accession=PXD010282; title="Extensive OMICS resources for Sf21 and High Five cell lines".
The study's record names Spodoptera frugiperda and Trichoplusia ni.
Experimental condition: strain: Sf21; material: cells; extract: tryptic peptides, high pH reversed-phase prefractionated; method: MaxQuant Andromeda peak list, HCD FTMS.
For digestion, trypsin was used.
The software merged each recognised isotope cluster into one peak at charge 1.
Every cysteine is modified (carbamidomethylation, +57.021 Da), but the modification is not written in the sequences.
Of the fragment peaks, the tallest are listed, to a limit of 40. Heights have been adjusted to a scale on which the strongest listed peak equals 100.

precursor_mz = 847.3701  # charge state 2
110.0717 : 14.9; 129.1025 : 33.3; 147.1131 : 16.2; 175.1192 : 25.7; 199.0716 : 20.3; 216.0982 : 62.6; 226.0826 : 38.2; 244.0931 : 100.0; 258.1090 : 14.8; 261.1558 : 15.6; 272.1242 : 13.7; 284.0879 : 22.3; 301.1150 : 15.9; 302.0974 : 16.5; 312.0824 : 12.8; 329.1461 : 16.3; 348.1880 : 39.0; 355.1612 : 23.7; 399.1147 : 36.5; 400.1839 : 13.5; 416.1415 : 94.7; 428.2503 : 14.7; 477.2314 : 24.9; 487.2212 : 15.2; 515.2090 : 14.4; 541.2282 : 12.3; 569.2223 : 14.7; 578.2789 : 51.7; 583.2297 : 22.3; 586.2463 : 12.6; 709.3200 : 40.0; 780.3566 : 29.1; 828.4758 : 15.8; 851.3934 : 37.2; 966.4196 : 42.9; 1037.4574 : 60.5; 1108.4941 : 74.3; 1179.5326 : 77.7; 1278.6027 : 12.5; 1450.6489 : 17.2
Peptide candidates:
1. NEGDVAAADAAMTESNK 0.99
Modified residues: none
Theoretical neutral mass: 1692.7261 Da
Precursor mass error: -0.3 ppm
Backbone bonds with an ion: 15 of 16
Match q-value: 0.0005
Measured neutral mass: 1692.726 Da
Peak labels: 129.1025 [y1-H2O] | 147.1131 [y1] | 216.0982 [a2] | 226.0826 [b2-H2O] | 244.0931 [b2] | 258.1090 [int. AAD] | 261.1558 [y2] | 272.1242 [int. GDV] | 284.0879 [b3-NH3] | 301.1150 [b3] | 302.0974 [int. EGD] | 329.1461 [int. AAAD] | 348.1880 [y3] | 399.1147 [b4-NH3] | 416.1415 [b4] | 477.2314 [y4] | 515.2090 [b5] | 569.2223 [b6-NH3] | 578.2789 [y5] | 586.2463 [b6] | 709.3200 [y6] | 780.3566 [y7] | 851.3934 [y8] | 966.4196 [y9] | 1037.4574 [y10] | 1108.4941 [y11] | 1179.5326 [y12] | 1278.6027 [y13] | 1450.6489 [y15]